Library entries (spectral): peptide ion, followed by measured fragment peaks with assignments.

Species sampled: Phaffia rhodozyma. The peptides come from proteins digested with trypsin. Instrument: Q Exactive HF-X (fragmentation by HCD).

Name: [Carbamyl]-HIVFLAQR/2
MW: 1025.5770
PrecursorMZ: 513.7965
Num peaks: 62
110.071 35 immonium H
120.081 3 immonium F
129.102 1
136.051 1
136.076 1
138.066 3
147.113 1
153.077 35 a1
158.092 2 y1-17
164.045 1
175.119 15 y1
178.134 3
181.072 63 b1
183.353 1
184.073 2
185.165 2 IV-28 internal
200.103 2 AQ internal
206.129 1
207.113 4
213.160 1 IV internal
217.481 1
223.155 39
247.144 2 VF internal
249.134 20
251.150 25
261.159 2 FL internal
266.161 5 a2
268.140 1
269.125 2
277.129 11
286.151 4 y2-17
288.203 1
294.156 29 b2
303.177 4 y2
313.187 1 LAQ internal
332.209 7
340.161 2
348.203 36
350.218 5
357.188 5 y3-17
360.228 3 IVF internal
365.229 1 a3
374.214 13 y3
376.197 13
393.224 6 b3
437.686 1
452.261 1
455.204 3
470.271 2 y4-17
487.298 17 y4
492.292 21
495.266 8
497.286 1
505.284 2 precursor-17^2+
523.266 3
540.292 2 b4
617.341 3 y5-17
634.367 82 y5
716.409 2 y6-17
733.435 100 y6
792.399 2
846.519 48 y7
Est. probability: 0.90

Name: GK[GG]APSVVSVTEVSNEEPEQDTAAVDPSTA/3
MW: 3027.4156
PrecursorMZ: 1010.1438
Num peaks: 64
157.097 12 PS-28 internal
167.081 20 PS-18 internal
173.092 42 y2-18
185.092 27 PS internal
189.087 13 ST internal
191.102 55 y2
213.087 11 DP internal
245.095 7
260.124 8 y3-18
266.149 6 PSV-18 internal
268.129 33
278.134 9 y3
282.108 16 DPS-18 internal
284.160 7 PSV internal
286.139 16 AVD internal
300.119 18 DPS internal
300.166 10 b2
339.167 24
355.160 24 PEQ internal
357.176 22 y4-18
365.145 14
371.203 27 b3
375.187 100 y4
383.156 27
383.229 14 PSVV internal
399.187 7 VDPS internal
401.165 11 DPST internal
429.154 7
436.183 14
454.194 20
460.166 8 SNEE internal
470.189 27 NEEP internal
472.203 7 y5-18
487.220 10
490.214 52 y5
516.265 7
553.223 8
571.235 9 PEQDT internal
642.271 11 PEQDTA internal
654.356 16 b6
713.311 15
730.367 8
753.425 31 b7
812.378 16
840.455 7 b8
856.962 9
888.463 9
888.964 33
909.394 8
920.485 6
924.894 25
927.405 38
939.525 25 b9
1040.570 8 b10
1134.605 9
1169.615 9 b11
1268.687 16 b12
1301.582 7 y13
1452.422 7
1458.729 12
1459.735 23
1603.846 7
1727.848 17 b16
2316.410 7
Est. probability: 0.99

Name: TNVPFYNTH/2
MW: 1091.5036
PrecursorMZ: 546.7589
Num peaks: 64
110.072 15 immonium H
120.081 22 immonium F
129.066 7
129.102 20
130.086 9
131.082 7
133.043 6
136.076 11 immonium Y
141.102 4
143.118 5
147.113 16
156.077 8 y1
159.076 10
159.091 7
171.076 6
171.113 4
172.072 6
173.128 9
175.119 9
181.061 7
183.113 4
187.144 8
188.103 6 a2
191.118 4
198.087 4 b2-18
199.071 6 b2-17
201.123 7
209.139 10
216.098 100 b2
217.133 11
228.134 5
237.135 12
245.128 13
246.127 20
257.124 5 y2
260.197 5
261.156 5
315.165 4 b3
329.181 5
357.209 9
388.161 4
389.680 5 y6^2+
392.170 4
489.720 4
503.295 4
522.233 4 PFYN internal
523.286 4
534.231 6 y4
552.202 12
573.322 6
651.269 11
678.380 4
681.298 4 y5
682.344 4
733.436 5
764.429 8
778.351 20 y6
798.336 5
820.459 14
831.366 6
874.474 6
877.512 5
895.392 11
896.395 15
Est. probability: 0.99

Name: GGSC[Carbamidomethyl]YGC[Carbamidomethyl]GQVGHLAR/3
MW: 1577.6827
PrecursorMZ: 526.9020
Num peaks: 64
115.050 21 b2
129.102 51
130.086 29
131.081 24
133.043 28 immonium C(cam)
136.076 39 immonium Y
141.102 24
147.113 42
155.118 16
159.076 32
175.119 22 y1
184.072 14 b3-18
187.144 48
201.098 20
203.121 28
218.059 25
231.116 19
246.156 23 y2
249.160 23
261.090 18
277.152 13
296.106 22
344.193 21
359.240 21 y3
401.214 72
409.760 39
419.237 20 y8^2+
454.932 23
455.265 35
465.277 16
473.939 17
474.278 41
488.615 20
488.949 36
493.281 13
496.300 20 y4
499.253 27 y9^2+
500.284 20
507.622 22
507.956 36
520.624 13
520.960 23
539.802 82
540.303 88
553.320 95 y5
589.336 100
609.294 28 y11^2+
652.389 48 y6
660.444 57
662.321 13
663.323 17
682.397 13
710.405 16
710.906 23
738.916 13
739.417 21
747.476 40
775.405 16
776.408 36
818.513 43
837.469 48 y8
839.400 40
947.556 42
1078.594 26
Est. probability: 0.99